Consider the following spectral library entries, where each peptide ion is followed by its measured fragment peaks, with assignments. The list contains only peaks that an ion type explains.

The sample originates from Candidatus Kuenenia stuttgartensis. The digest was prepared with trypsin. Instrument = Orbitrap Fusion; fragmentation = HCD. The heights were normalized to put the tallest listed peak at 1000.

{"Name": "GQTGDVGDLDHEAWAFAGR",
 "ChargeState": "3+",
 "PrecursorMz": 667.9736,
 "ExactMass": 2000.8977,
 "mz_array": [1444.668,1272.618,1159.534,1044.507,908.921,907.447,899.916,858.397,849.893,849.391,829.885,778.404,772.372,763.366,722.838,713.832,707.366,694.327,636.813,580.271,522.757,521.286,495.222,450.248,303.179,287.137,274.105,272.126,270.110,267.110,256.094,232.142,215.104,187.109,186.088,175.120,169.062,159.093,158.093,129.067,120.082],
 "intensity_array": [190,132,396,453,986,650,142,674,100,69,242,882,756,59,1000,102,588,141,271,117,367,586,69,385,197,139,343,96,118,75,67,142,65,73,865,77,688,70,92,253,59],
 "ion": ["y13","y11","y10","y9","y17(2+)","y8","y17-H2O(2+)","y16(2+)","y16-H2O(2+) 13C","y16-H2O(2+)","y15(2+)","y7","y14(2+)","y14-H2O(2+)","y13(2+)","y13-H2O(2+)","y6","y12(2+)","y11(2+)","y10(2+)","y9(2+)","y5","LDHE internal","y4","y3","b3","TGD internal","GDV internal","b3-NH3","HE internal","TGD-H2O internal","y2","DV internal","DV-CO internal","b2","y1","b2-NH3","Imm-W","a2","AG internal","Imm-F"]}
ID confidence: 99%

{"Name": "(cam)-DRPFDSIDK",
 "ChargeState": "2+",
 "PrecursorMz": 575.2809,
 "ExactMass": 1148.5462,
 "mz_array": [1003.453,985.443,888.426,870.414,860.431,821.408,803.398,775.341,757.331,688.309,675.302,577.285,573.281,566.278,545.287,516.260,489.259,480.253,462.258,447.190,411.208,388.174,375.226,360.157,329.159,312.132,262.141,245.115,244.130,229.119,147.114,130.087,129.103],
 "intensity_array": [880,45,492,55,548,355,31,856,166,1000,79,43,71,148,31,122,707,37,438,71,38,58,62,90,174,60,965,94,147,32,621,358,408],
 "ion": ["b8","b8-H2O","b7","b7-H2O","a7","y7","y7-H2O","b6","b6-H2O","b5","PFDSID internal","y5","b4","prec-H2O(2+)","a4","RPFD internal","y8(2+)","y8-H2O(2+)","y4","PFDS internal","y7(2+)","b6(2+)","y3","PFD internal","b2","b2-NH3","y2","y2-NH3","y2-H2O","ID internal","y1","y1-NH3","y1-H2O"]}
ID confidence: 90%

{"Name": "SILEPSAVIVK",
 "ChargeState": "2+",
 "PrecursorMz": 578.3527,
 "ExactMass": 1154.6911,
 "mz_array": [955.587,842.503,824.492,713.459,695.449,616.406,567.353,529.374,468.284,458.336,443.252,415.257,359.267,357.233,355.200,314.209,296.198,256.131,246.183,243.135,238.120,227.177,215.140,213.161,201.125,199.182,185.166,185.093,173.129,147.114,129.103],
 "intensity_array": [423,232,77,1000,18,58,95,28,174,39,35,22,93,244,166,168,19,40,34,185,19,13,129,14,469,12,18,11,787,34,29],
 "ion": ["y9","y8","y8-H2O","y7","y7-H2O","y6","PSAVIV internal","y5","PSAVI internal","y4","b4","a4","y3","y7(2+)","PSAV internal","b3","b3-H2O","PSA internal","y2","LE internal","PSA-H2O internal","IL internal","LE-CO internal","VI internal","b2","IL-CO internal","VI-CO internal","PS internal","a2","y1","y1-H2O"]}
ID confidence: 99%